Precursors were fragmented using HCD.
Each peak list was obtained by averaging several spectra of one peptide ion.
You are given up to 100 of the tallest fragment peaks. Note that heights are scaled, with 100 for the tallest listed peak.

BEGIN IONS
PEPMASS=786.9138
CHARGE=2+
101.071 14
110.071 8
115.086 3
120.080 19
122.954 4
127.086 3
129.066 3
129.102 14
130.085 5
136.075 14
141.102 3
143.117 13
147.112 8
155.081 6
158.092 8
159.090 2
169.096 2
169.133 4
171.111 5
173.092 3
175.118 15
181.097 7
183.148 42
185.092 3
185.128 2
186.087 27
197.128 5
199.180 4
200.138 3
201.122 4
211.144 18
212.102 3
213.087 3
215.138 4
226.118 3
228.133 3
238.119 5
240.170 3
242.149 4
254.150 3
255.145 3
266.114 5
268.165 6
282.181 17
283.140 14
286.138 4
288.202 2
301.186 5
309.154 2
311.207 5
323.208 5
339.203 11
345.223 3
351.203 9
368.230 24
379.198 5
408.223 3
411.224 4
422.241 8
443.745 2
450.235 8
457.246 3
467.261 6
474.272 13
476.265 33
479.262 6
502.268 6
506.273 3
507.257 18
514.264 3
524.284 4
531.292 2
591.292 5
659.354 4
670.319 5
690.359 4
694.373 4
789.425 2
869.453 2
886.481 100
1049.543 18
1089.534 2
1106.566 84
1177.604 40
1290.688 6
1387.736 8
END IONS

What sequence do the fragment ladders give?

Neutral mass 1571.813 Da (precursor m/z 786.9138, 2+).

y-ion series, C-terminus onward, starting at 19.018 (water plus a proton):
y1 175.118: +156.100 = R
y2 288.202: +113.084 = L/I
y3 345.223: +57.021 = G
y4 476.265: +131.042 = M
y5 591.292: +115.027 = D
y6 690.359: +99.067 = V
y7 789.425: +99.066 = V
y8 886.481: +97.056 = P
y9 1049.543: +163.062 = Y
y10 1106.566: +57.023 = G
y11 1177.604: +71.038 = A
y12 1290.688: +113.084 = L/I
y13 1387.736: +97.048 = P
Remaining mass between the last y ion and MH+: 185.08 = perhaps A + N, or G + Q (order unknown)

b series read N-terminus first; origin at a proton (1.007):
b? 129.066: +128.059 = perhaps Q, or A + G (order unknown)
b? 186.087: +57.021 = G
b? 283.140: +97.053 = P
b? 467.261: +184.121 = perhaps A + L/I (order unknown)
b? 524.284: +57.023 = G

These singly charged ions give only part of the sequence: [128.059]GPLAGYPVVDMGLR. L stands for leucine or isoleucine, which have the same mass.

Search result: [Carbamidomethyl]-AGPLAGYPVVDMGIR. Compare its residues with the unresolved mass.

The gap of 128.059 is [Carbamidomethyl]-A, calculated 128.059.
Total: 1571.813 Da calculated, 1571.813 Da from the precursor.

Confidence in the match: 0.99
Fragment ions:
101.071 → a1
127.086 → internal-GP-CO
129.066 → b1
136.075 → imm. Y
143.117 → internal-GI-CO
155.081 → internal-GP
158.092 → a2
169.133 → internal-PV-CO
171.111 → internal-GI
175.118 → y1
183.148 → internal-PL-CO
185.128 → internal-LA
186.087 → b2
197.128 → internal-PV
211.144 → internal-PL
242.149 → internal-LAG
255.145 → a3
268.165 → internal-GPL
282.181 → internal-PLA
283.140 → b3
288.202 → y2
339.203 → internal-GPLA
345.223 → y3
411.224 → internal-PVVD
443.745 → y8 2+
467.261 → b5
476.265 → y4
502.268 → internal-PLAGY
506.273 → b6-H2O
524.284 → b6
591.292 → y5
690.359 → y6
694.373 → y13 2+
789.425 → y7
869.453 → y8-NH3
886.481 → y8
1049.543 → y9
1089.534 → y10-NH3
1106.566 → y10
1177.604 → y11
1290.688 → y12
1387.736 → y13